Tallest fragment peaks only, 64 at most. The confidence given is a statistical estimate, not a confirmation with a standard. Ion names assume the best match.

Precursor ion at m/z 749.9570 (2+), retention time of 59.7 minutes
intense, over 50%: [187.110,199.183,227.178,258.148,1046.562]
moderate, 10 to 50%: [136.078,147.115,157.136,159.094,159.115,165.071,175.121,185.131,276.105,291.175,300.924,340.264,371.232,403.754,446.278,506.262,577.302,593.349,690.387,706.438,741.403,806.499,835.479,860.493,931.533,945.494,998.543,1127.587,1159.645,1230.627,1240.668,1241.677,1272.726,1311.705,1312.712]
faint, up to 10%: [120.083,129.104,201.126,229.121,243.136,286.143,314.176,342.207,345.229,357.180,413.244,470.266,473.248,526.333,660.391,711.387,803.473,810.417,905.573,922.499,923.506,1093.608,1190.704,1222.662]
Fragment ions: y1 = 147.115; y5 = 506.262; y6 = 577.302; y7 = 690.387; y8 = 803.473; y9 = 860.493; y10 = 931.533; y11 = 1046.562; y12 = 1159.645; y13 = 1272.726; b2 = 227.178; b3 = 340.264; y1-18 = 129.104; a2 = 199.183; internal LID = 342.207; internal IDAG = 357.180; internal LIDA = 413.244
Leading candidate: ILLIDAGLLAGTNSK
Confidence in the match: 0.99
Next best: nothing close
PTMs: none
Formula: C67H119N17O21
Bonds covered: 10 of 14
Protein: Ribonuclease M5 (rnmV, A0A2R8A451)
Protein positions: 125-139
Stretches of unproven order: G11-S14

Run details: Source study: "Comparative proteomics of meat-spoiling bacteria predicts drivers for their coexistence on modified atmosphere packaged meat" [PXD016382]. Protease: trypsin. Tandem mass spectra were obtained on Q Exactive HF-X by means of HCD fragmentation.